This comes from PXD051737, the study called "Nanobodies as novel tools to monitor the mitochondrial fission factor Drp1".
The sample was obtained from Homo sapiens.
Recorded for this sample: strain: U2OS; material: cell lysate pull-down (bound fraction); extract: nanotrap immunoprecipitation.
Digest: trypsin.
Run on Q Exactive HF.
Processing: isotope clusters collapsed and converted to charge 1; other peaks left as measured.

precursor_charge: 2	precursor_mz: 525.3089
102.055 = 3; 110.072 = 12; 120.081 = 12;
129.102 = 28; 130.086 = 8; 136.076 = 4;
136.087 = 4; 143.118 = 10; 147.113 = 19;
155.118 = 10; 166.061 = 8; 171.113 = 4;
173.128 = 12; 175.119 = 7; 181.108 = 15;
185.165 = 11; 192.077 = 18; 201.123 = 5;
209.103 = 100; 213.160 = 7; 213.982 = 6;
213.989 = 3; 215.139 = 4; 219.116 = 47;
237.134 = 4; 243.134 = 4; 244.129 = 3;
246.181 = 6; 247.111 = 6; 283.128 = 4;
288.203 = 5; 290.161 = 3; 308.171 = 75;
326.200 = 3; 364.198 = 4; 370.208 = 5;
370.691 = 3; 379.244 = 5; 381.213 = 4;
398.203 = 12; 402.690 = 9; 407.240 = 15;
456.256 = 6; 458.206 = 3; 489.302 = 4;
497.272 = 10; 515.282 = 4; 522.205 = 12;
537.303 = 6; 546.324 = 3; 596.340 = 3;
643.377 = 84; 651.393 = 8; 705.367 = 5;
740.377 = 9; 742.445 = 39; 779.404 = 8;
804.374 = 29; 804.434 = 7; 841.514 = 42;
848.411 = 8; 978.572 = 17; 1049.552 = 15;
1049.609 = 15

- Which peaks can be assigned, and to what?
  147.113 -> y1, 246.181 -> y2, 489.302 -> y5, 546.324 -> y6, 643.377 -> y7, 742.445 -> y8, 841.514 -> y9, 978.572 -> y10, 209.103 -> b2, 308.171 -> b3, 407.240 -> b4, 705.367 -> b8, 804.434 -> b9, 129.102 -> y1-H2O, 130.086 -> y1-NH3, 290.161 -> b3-H2O, 181.108 -> a2, 379.244 -> a4, 1049.609 -> precursor, 237.134 -> internal HV, 244.129 -> internal SGV, 398.203 -> internal PGSGV, 497.272 -> internal PGSGVV, 110.072 -> imm(H)

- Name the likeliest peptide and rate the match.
  AHVVPGSGVVK
Confidence in the match: 0.99
Runners-up: none in contention